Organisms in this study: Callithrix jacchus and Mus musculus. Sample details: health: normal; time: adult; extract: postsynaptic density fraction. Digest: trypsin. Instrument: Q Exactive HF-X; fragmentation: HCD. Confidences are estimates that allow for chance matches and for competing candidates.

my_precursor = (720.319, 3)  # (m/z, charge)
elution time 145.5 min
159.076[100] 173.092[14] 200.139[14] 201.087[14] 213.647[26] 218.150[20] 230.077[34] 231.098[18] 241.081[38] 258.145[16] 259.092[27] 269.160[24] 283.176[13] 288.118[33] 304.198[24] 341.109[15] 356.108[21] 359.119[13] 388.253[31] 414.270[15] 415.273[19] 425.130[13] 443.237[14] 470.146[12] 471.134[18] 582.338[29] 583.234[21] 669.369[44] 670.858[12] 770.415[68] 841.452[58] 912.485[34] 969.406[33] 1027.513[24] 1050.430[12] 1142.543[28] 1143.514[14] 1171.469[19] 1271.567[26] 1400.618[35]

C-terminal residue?
K = lysine.

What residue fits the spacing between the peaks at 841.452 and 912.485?
Difference 71.033, in line with alanine (A) (residue mass 71.037).

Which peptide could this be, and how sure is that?
1) SAEEDNLEEDDAATSGHGLAK - 0.99

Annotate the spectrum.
{"218.150": "y2", "388.253": "y4", "582.338": "y6", "669.369": "y7", "770.415": "y8", "841.452": "y9", "912.485": "y10", "1027.513": "y11", "1142.543": "y12", "1400.618": "y14", "159.076": "b2", "288.118": "b3", "200.139": "y2-18", "173.092": "int(AT)", "201.087": "int(AE)", "230.077": "int(DN)", "231.098": "int(EE-28)", "241.081": "int(EE-18)", "259.092": "int(EE)", "341.109": "int(EDN-18)", "359.119": "int(EDN)"}

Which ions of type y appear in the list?
y2, y4, y6, y7, y8, y9, y10, y11, y12 and y14.

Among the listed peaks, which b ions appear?
b2 and b3.